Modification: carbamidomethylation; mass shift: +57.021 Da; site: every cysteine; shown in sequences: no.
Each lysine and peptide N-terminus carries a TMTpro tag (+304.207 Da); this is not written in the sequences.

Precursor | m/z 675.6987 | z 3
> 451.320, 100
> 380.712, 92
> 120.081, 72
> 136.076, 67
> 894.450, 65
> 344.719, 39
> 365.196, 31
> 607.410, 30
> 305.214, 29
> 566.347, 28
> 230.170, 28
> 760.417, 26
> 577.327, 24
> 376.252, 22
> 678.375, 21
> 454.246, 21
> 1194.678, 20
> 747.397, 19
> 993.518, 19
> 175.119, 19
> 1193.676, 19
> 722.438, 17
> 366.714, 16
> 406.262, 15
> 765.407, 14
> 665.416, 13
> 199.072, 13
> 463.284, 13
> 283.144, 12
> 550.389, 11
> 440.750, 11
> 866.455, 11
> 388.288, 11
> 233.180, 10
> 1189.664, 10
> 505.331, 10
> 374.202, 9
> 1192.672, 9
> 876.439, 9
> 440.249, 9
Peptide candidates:
#1 ASNTSEVYFDGVK, almost certain
Mods: only the fixed ones
Calculated mass: 2024.0712 Da
Protein: Very long-chain specific acyl-CoA dehydrogenase, mitochondrial (Acadvl, P45953)
Location: 304-316
Protein's organism: Rattus norvegicus
Order taken from the database: Y8-F9
Fragment ions: 451.32 y1; 550.39 y2; 607.41 y3; 722.44 y4; 376.25 b1; 463.28 b2; 577.33 b3; 678.38 b4; 765.41 b5; 894.45 b6; 993.52 b7; 747.40 b5-H2O; 876.44 b6-H2O; 866.46 a6; 120.08 imm F; 136.08 imm Y; 305.21 cleaved tag

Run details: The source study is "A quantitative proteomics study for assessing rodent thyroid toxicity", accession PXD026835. Species: Rattus norvegicus. Sample details: strain: Wistar (RjHan:WI), male; material: liver; fraction: 1. Proteins were subjected to digestion with trypsin. MS2 spectra: HCD, acquired on Q Exactive HF.